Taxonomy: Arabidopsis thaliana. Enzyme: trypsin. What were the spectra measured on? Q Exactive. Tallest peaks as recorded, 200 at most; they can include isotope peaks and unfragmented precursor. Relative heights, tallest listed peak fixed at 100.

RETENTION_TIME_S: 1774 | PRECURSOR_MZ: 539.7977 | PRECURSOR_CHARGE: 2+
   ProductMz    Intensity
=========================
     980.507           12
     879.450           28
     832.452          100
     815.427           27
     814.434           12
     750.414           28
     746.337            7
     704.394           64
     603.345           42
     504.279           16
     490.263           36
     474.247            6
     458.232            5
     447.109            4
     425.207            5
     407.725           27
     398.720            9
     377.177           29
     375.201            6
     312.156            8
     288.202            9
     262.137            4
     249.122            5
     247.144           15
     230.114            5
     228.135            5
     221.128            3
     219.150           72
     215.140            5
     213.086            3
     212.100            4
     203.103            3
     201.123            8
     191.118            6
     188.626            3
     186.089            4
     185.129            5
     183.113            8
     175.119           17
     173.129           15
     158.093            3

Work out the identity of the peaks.
m/z 158.093: y1-17
m/z 175.119: y1
m/z 215.140: int(TL)
m/z 219.150: a2
m/z 228.135: int(VQ)
m/z 230.114: int(QT)
m/z 247.144: b2
m/z 375.201: b3
m/z 377.177: y3
m/z 407.725: y7-18^2
m/z 490.263: y4
m/z 603.345: y5
m/z 704.394: y6
m/z 814.434: y7-18
m/z 815.427: y7-17
m/z 832.452: y7

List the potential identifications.
FVQTLLSDR, 99%
Likely co-fragmented peptide: VTEFVSELR (2+), giving b2 201.123, y2 288.202, y4 504.279, y6 750.414, y7 879.450, y8 980.507